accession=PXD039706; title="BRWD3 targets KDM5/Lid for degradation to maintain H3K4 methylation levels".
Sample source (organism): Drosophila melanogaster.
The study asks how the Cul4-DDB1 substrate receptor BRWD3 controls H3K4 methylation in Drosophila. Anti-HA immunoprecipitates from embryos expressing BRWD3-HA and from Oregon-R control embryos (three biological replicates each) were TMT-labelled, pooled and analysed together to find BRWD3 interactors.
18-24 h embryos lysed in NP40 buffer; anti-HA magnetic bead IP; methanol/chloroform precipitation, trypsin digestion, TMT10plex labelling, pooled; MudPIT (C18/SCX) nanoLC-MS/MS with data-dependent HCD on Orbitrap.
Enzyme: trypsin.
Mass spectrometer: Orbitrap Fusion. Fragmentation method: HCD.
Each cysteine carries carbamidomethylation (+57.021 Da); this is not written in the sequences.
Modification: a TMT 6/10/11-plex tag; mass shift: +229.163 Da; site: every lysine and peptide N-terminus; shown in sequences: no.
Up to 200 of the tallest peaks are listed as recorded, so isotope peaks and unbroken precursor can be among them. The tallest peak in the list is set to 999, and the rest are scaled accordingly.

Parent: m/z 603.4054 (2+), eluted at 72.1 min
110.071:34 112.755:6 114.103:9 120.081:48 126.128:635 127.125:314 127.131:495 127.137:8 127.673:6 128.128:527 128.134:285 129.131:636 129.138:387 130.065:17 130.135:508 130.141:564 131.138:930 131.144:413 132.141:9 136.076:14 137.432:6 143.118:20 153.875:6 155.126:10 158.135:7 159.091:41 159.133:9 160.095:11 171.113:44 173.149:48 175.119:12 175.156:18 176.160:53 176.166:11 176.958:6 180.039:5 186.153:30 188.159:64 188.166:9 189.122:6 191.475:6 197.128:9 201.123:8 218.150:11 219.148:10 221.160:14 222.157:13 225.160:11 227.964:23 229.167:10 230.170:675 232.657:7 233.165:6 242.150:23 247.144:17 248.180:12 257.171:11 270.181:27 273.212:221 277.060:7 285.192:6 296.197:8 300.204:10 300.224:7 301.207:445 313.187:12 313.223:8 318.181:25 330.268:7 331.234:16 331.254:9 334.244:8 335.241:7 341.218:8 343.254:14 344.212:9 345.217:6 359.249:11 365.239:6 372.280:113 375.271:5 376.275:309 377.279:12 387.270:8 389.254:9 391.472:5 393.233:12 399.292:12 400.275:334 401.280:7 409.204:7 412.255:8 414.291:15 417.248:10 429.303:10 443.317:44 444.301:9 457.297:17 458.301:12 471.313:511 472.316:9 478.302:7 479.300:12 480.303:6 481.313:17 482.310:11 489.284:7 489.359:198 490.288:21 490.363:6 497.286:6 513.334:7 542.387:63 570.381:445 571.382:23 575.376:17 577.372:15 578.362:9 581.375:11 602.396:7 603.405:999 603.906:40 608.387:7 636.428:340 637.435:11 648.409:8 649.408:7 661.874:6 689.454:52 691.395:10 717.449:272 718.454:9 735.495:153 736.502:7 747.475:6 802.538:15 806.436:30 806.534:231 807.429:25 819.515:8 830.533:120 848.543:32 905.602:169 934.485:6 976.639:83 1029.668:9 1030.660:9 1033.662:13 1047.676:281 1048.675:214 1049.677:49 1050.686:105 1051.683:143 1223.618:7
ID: AVAVFLK
Match confidence: highly likely, 95%
Other candidates: none found
PTMs: only the fixed ones; Calculated monoisotopic mass: 1204.7949 Da; Precursor mass error: +1.1 ppm; Protein match: Small ribosomal subunit protein eS19A (RpS19a, P39018); Position in protein: 17-23; Protein's organism: Drosophila melanogaster; Residues whose order the peaks leave open: none
Fragment ions: 603.405 is prec^2, 131.138 is reporter ion, 230.170 is intact tag, 129.131 is reporter ion, 126.128 is reporter ion, 130.141 is reporter ion, 128.128 is reporter ion, 471.313 is b3, 130.135 is reporter ion, 127.131 is reporter ion, 570.381 is b4, 301.207 is b1, 131.144 is reporter ion, 129.138 is reporter ion, 636.428 is y3, 400.275 is b2, 127.125 is reporter ion, 376.275 is y1, 128.134 is reporter ion, 717.449 is b5, 806.534 is y5, 273.212 is a1, 489.359 is y2, 905.602 is y6, 735.495 is y4, 830.533 is b6, 372.280 is a2, 542.387 is a4, 689.454 is a5, 120.081 is imm(F), 171.113 is internal-VA, 443.317 is a3, 603.906 is prec^2 M+1, 270.181 is internal-VAV, 318.181 is internal-AVF, 571.382 is b4 M+1, 143.118 is internal-VA-CO, 247.144 is internal-VF, 802.538 is a6, 377.279 is y1 M+1, 637.435 is y3 M+1, 359.249 is y1-NH3, 417.248 is internal-VAVF, 219.148 is internal-VF-CO, 718.454 is b5 M+1, 472.316 is b3 M+1, 132.141 is reporter ion M+1, 127.137 is reporter ion, 401.280 is b2 M+1, 736.502 is y4 M+1, 490.363 is y2 M+1